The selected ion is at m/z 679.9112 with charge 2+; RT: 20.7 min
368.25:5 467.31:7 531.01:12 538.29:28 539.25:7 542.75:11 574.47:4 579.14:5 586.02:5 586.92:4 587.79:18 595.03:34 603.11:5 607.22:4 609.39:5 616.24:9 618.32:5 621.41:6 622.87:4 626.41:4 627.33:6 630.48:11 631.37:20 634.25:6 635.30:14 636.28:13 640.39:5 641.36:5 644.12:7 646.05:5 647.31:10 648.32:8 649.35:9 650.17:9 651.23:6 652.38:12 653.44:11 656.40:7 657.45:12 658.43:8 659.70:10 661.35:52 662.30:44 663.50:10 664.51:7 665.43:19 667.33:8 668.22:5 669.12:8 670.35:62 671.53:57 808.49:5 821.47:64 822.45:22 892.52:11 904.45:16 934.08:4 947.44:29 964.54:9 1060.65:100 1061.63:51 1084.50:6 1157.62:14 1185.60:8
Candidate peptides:
  VAKPAAPAPAPVAAK (high)
PTMs: none; Calculated mass: 1357.8082 Da; Bonds covered: 7 of 14; Source protein: Uncharacterized protein (CHLRE_11g478800v5, A0A2K3D8I4); Residues: 638-652; Stretches of unproven order: P4-A5, P9-K15
Explained peaks:
653.44: y7
821.47: y9
892.52: y10
1060.65: y12
531.01: y12^2+
595.03: y13^2+
630.48: y14^2+
538.29: b6
635.30: b7
618.32: b7-NH3
368.25: a4
822.45: y9 M+1
1061.63: y12 M+1

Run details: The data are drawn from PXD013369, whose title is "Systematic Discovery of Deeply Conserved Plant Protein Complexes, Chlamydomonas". The sample comes from Chlamydomonas reinhardtii. Recorded for this sample: run type: fraction series; material: whole cells; fraction: 50. Protein digestion was performed with trypsin. Acquired with CID fragmentation. The fragment scans are low resolution (about ±0.5 m/z).